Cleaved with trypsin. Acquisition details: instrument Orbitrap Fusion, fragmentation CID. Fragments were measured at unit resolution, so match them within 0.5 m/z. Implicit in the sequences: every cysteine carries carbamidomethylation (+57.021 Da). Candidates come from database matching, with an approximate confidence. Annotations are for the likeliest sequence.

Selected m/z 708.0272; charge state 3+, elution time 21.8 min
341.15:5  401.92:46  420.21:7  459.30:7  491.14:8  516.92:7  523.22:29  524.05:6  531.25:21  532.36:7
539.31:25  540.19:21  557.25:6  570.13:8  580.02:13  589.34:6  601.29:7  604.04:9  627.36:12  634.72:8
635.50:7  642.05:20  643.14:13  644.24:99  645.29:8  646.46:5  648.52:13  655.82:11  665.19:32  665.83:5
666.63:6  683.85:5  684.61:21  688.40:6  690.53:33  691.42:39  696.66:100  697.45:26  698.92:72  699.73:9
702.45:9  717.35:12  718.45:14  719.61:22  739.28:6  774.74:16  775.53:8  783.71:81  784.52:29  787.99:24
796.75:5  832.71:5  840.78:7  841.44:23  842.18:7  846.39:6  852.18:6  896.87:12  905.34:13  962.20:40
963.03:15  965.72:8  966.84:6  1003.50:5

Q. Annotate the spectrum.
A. 783.71 (y13++) | 401.92 (y6++ or y3) | 962.20 (y16++) | 539.31 (b10++ or b5-H2O) | 719.61 (y12++) | 531.25 (y4) | 642.05 (y16+++) | 580.02 (y9++) | 648.52 (y10++) | 905.34 (y15++) | 459.30 (y7++) | 532.36 (y4 13C) | 557.25 (b5) | 683.85 (y11++)

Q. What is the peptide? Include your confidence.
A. QANQDQAAHLKDRDEQVR (confidence 0.99)

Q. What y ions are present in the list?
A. y4, y7, y9, y10, y11, y12, y13, y15 and y16.

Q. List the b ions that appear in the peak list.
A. b5.

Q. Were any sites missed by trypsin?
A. Yes, 2; the enzyme did not cut after K11 and R13.